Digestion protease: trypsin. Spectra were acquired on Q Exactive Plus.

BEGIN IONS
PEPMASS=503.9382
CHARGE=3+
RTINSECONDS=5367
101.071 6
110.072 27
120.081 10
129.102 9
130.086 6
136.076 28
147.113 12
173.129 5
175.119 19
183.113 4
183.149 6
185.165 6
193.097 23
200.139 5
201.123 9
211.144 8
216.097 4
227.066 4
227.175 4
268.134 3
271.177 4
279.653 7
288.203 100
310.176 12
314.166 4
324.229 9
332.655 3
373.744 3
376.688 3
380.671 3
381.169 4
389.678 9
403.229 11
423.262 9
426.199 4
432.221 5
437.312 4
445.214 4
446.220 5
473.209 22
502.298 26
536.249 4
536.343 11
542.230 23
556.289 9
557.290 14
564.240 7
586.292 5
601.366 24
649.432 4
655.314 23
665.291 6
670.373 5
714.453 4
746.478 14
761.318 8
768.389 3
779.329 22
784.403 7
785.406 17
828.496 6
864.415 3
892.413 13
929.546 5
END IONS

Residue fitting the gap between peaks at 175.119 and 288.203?
A difference of 113.084 is observed; it matches leucine or isoleucine (L/I), residue mass 113.084.

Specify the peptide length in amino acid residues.
Residue count: 13.

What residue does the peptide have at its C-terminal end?
Arginine, i.e. R.

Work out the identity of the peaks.
175.12 [y1] | 288.20 [y2] | 403.23 [y3] | 502.30 [y4] | 601.37 [y5] | 714.45 [y6] | 828.50 [y7] | 929.55 [y8] | 271.18 [y2-NH3] | 227.07 [b2-NH3] | 426.20 [b4-H2O] | 564.24 [b5-NH3] | 665.29 [b6-NH3] | 332.66 [b6-H2O 2+] | 779.33 [b7-NH3] | 389.68 [b7-H2O 2+] | 892.41 [b8-NH3] | 446.22 [b8-H2O 2+] | 101.07 [a1] | 216.10 [a2] | 173.13 [int(SL-CO)] | 183.11 [int(SL-H2O)] | 201.12 [int(SL)] | 110.07 [imm H]

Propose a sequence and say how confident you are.
QDSLHTNIVVDIR - confident, 99%